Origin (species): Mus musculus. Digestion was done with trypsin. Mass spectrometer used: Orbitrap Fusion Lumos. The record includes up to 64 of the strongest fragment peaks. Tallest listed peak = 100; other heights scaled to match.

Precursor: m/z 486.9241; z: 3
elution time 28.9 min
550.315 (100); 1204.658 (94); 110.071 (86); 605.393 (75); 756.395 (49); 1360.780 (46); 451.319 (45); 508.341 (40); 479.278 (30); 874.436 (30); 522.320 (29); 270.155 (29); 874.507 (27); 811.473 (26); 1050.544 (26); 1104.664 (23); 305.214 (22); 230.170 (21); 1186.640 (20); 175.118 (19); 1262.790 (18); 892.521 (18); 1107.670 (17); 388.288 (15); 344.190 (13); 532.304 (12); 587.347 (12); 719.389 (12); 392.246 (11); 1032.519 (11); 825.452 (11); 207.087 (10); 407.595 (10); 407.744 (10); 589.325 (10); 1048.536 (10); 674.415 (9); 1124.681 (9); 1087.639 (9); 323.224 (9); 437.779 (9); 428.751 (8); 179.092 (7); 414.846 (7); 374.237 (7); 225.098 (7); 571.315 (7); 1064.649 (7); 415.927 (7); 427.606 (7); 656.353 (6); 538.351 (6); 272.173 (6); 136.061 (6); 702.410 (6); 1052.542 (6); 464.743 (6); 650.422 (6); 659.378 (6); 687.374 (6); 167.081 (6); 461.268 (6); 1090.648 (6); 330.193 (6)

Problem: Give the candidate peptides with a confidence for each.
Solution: [+304.2071]-SSAHS[+79.9663]PGK[+304.2071]
Est. probability: 99%

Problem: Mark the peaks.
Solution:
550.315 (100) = b3; 1204.658 (94) = ?; 110.071 (86) = immonium H; 605.393 (75) = y3; 756.395 (49) = b5-98; 1360.780 (46) = ?; 451.319 (45) = y1; 508.341 (40) = y2; 479.278 (30) = b2; 874.436 (30) = ?; 522.320 (29) = a3; 270.155 (29) = ?; 874.507 (27) = ?; 811.473 (26) = y5-98; 1050.544 (26) = ?; 1104.664 (23) = ?; 305.214 (22) = intact tag; 230.170 (21) = ?; 1186.640 (20) = ?; 175.118 (19) = ?; 1262.790 (18) = ?; 892.521 (18) = ?; 1107.670 (17) = ?; 388.288 (15) = ?; 344.190 (13) = b4^2+; 532.304 (12) = b3-18; 587.347 (12) = ?; 719.389 (12) = ?; 392.246 (11) = b1; 1032.519 (11) = ?; 825.452 (11) = ?; 207.087 (10) = ?; 407.595 (10) = ?; 407.744 (10) = ?; 589.325 (10) = ?; 1048.536 (10) = ?; 674.415 (9) = y4-98; 1124.681 (9) = ?; 1087.639 (9) = ?; 323.224 (9) = ?; 437.779 (9) = ?; 428.751 (8) = ?; 179.092 (7) = ?; 414.846 (7) = ?; 374.237 (7) = ?; 225.098 (7) = ?; 571.315 (7) = ?; 1064.649 (7) = ?; 415.927 (7) = ?; 427.606 (7) = ?; 656.353 (6) = ?; 538.351 (6) = ?; 272.173 (6) = ?; 136.061 (6) = ?; 702.410 (6) = ?; 1052.542 (6) = ?; 464.743 (6) = ?; 650.422 (6) = ?; 659.378 (6) = a4; 687.374 (6) = b4; 167.081 (6) = ?; 461.268 (6) = b2-18; 1090.648 (6) = ?; 330.193 (6) = ?

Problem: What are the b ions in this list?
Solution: b1, b2, b3 and b4.

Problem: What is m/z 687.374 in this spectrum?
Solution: The m/z 687.374 peak is b4, meaning the first 4 residues (SSAH), charge 1+.